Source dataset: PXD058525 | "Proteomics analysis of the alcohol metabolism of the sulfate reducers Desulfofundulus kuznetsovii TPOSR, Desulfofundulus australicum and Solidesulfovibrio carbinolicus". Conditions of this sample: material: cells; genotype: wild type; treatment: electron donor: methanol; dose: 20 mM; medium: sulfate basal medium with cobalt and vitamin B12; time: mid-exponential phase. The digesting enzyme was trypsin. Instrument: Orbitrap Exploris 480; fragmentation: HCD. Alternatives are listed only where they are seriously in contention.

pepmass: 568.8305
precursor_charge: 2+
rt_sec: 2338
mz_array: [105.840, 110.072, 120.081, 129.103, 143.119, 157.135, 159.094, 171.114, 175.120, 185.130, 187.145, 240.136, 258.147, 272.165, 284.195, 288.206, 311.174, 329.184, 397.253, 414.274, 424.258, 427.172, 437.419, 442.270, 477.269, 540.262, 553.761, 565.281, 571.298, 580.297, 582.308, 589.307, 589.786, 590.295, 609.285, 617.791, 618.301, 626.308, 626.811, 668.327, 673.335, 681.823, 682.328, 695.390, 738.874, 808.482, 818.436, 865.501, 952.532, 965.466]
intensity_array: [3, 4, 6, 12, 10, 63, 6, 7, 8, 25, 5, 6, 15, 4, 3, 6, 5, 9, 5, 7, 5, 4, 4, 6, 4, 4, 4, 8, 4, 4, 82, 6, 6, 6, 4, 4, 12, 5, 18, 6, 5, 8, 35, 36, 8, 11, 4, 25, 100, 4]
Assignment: ALSGLLPFYR 99%
Modifications: none
Formula: C55H85N13O13
Precursor mass error: +6.6 ppm
Bond coverage: 6 of 9
Protein match: Phosphatase (C3Y92_17350, A0A4V0YR83)
Residues: 148-157
Precursor neutral mass: 1135.646 Da
Residues the ladder does not order: A1-L2, P7-Y9
Peak assignments: {"y8": 952.532, "y4": 582.308, "a2": 157.135, "y5": 695.390, "y7": 865.501, "b2": 185.130, "internal-LSG": 258.147, "y6": 808.482, "internal-GL-CO": 143.119, "b4": 329.184, "y1": 175.120, "y4-NH3": 565.281, "a5": 414.274, "internal-GL": 171.114, "internal-LSG-H2O": 240.136, "immonium F": 120.081, "b5": 442.270, "b4-H2O": 311.174, "b5-H2O": 424.258, "b3": 272.165}